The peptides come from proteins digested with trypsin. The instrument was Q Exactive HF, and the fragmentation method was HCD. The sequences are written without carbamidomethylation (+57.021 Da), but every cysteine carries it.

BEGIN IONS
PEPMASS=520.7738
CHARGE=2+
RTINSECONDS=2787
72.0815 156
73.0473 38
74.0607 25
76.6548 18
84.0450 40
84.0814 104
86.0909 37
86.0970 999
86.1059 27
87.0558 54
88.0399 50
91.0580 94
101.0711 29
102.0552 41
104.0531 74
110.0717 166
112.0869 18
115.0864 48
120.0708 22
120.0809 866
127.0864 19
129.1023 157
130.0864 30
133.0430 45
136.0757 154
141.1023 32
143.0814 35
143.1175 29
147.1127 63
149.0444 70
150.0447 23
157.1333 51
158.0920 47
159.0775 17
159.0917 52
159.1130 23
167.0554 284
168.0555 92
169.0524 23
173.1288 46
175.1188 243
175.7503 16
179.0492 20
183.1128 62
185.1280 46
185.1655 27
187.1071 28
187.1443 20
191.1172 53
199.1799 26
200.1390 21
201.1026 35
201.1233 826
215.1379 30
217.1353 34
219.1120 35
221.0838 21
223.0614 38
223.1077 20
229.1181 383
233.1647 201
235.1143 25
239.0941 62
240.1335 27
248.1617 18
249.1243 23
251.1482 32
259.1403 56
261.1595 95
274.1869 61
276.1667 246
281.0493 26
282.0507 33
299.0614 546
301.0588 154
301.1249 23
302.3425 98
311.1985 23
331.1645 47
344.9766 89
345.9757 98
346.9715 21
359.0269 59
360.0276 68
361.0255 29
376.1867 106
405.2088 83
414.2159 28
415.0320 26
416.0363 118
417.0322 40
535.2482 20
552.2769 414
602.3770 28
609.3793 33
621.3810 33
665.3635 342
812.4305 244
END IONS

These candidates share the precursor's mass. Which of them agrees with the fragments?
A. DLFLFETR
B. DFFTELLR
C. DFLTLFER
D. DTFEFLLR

A (DLFLFETR). The counts of b and y ions that match are 8 for A, 1 for B, 3 for C and 1 for D.

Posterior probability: 0.99
Labelled peaks: 86.0970 [imm. L/I], 120.0809 [imm. F], 201.1233 [a2], 552.2769 [y4], 229.1181 [b2], 665.3635 [y5], 276.1667 [y2], 812.4305 [y6], 175.1188 [y1], 233.1647 [int. LF-CO], 376.1867 [b3], 261.1595 [int. LF], 405.2088 [y3], 259.1403 [y2-NH3], 88.0399 [a1], 158.0920 [y1-NH3], 102.0552 [imm. E], 84.0450 [imm. E-H2O], 74.0607 [imm. T], 535.2482 [y4-NH3], 112.0869 [imm. R-NH3]